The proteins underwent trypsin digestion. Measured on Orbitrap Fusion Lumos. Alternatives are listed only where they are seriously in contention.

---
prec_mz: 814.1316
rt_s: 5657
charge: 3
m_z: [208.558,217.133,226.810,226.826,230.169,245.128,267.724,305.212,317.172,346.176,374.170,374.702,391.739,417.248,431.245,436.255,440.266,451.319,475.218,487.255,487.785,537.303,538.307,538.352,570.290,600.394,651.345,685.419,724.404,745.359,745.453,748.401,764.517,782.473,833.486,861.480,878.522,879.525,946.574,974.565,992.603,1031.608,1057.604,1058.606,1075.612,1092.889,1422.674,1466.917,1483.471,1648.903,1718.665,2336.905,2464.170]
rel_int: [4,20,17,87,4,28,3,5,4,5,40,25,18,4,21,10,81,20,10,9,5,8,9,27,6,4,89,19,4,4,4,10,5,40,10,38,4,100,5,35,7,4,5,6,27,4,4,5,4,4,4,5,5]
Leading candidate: [+304.2071]-MTNPLLTPFELPPFSK[+304.2071]
Probability: 0.99
Molecular formula: C103[13C]14H184N20[15N]4O29S | Calculated mass: 2439.3733 Da | Precursor mass error: -0.1 ppm | Cleavages seen: 13 of 15 | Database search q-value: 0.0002 | Precursor neutral mass: 2439.373 Da | Order not shown by the fragments: P8-E10
Fragment annotation: [(217.133, "int. PF-CO"), (245.128, "int. PF"), (305.212, "tag ion"), (346.176, "int. TPF"), (374.170, "int. PFE"), (391.739, "y4(2+)"), (436.255, "b1"), (440.266, "y5(2+)"), (451.319, "y1"), (475.218, "int. TPFE"), (487.255, "int. PFEL"), (537.303, "b2"), (538.352, "y2"), (651.345, "b3"), (685.419, "y3"), (748.401, "b4"), (782.473, "y4"), (833.486, "a5"), (861.480, "b5"), (879.525, "y5"), (946.574, "a6"), (974.565, "b6"), (992.603, "y6"), (1057.604, "b7-H2O"), (1058.606, "b7-H2O 13C"), (1075.612, "b7")]